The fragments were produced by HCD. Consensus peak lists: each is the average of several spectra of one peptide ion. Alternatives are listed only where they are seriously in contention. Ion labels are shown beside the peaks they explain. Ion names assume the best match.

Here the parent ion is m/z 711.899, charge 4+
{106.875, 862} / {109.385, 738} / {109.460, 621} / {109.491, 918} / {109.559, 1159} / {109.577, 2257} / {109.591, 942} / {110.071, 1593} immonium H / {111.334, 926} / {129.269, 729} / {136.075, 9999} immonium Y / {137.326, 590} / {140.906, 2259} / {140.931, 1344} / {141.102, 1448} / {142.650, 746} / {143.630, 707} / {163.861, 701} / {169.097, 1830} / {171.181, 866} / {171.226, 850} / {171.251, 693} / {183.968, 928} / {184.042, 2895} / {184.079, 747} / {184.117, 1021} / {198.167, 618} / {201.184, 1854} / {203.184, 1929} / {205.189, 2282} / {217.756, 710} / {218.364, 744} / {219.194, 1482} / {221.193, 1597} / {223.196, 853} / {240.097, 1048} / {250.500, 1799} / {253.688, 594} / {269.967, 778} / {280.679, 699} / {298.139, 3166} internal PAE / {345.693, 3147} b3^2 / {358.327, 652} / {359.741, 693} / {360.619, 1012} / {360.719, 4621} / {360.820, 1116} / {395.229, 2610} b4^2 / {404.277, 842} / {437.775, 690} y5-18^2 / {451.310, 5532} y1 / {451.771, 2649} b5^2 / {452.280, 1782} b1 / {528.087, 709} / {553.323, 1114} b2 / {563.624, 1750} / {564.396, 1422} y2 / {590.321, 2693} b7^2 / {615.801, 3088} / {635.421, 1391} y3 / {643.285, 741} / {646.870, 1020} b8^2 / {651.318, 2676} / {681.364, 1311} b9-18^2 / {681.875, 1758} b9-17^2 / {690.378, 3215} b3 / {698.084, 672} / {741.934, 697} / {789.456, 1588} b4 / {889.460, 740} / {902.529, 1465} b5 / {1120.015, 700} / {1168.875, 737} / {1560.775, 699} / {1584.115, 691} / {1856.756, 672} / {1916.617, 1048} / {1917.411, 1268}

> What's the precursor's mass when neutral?
The calculation (m/z − 1.00728) × 4 returns 2843.567 Da.

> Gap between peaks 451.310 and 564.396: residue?
A residue mass of 113.084, that of leucine or isoleucine (L/I), matches the observed gap of 113.086.

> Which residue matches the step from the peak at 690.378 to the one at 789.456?
The peaks are 99.078 apart, matching valine (V) with residue mass 99.068.

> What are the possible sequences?
(itraq8)-FTHVLYNLSPAELYEQAIK(itraq8)
Assignment confidence: confident, 99%

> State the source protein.
Phosphoenolpyruvate carboxykinase (ATP) 1 (PCK1, Q9T074), residues 148 to 166.

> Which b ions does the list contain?
b1, b2, b3, b4, b5, b7 and b8.

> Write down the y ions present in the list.
y1, y2 and y3.

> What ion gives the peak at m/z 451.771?
You are looking at b5^2 at m/z 451.771, which corresponds to the first 5 residues (FTHVL), charge 2+.